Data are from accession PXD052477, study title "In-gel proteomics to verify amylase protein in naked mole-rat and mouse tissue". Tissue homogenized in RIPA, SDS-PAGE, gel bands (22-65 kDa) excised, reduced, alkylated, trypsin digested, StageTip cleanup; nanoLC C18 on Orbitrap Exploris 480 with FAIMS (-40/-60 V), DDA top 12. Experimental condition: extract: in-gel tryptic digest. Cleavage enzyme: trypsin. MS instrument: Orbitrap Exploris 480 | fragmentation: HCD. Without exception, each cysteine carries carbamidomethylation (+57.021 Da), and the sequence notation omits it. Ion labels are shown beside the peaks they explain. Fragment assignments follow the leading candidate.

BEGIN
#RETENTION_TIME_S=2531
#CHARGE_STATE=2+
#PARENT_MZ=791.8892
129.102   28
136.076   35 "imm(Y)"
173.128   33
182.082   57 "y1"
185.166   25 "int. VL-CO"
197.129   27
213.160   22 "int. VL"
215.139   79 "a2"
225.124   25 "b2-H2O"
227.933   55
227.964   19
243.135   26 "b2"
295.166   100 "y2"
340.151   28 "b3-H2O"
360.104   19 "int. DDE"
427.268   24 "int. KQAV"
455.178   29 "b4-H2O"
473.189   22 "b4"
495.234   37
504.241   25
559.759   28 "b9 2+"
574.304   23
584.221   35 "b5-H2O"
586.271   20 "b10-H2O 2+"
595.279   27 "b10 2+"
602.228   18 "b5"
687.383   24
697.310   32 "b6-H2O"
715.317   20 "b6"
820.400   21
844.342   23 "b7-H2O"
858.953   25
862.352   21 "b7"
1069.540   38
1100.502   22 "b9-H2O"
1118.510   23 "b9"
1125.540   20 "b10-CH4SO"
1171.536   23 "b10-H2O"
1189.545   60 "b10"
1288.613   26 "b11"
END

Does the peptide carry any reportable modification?
Yes, it is modified: oxidation on M7.

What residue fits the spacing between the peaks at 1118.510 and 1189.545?
Observed difference: 71.035. Matching residue: alanine (A). Residue mass: 71.037.

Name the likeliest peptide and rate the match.
1. ELDDELM(+15.99)KQAVLY | 99%

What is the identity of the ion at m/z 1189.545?
The signal at m/z 1189.545 is annotated b10: the first 10 residues (ELDDELMKQA), charge 1+.

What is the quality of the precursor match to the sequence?
m/z calculated: 791.8871. Resulting error: +2.7 ppm.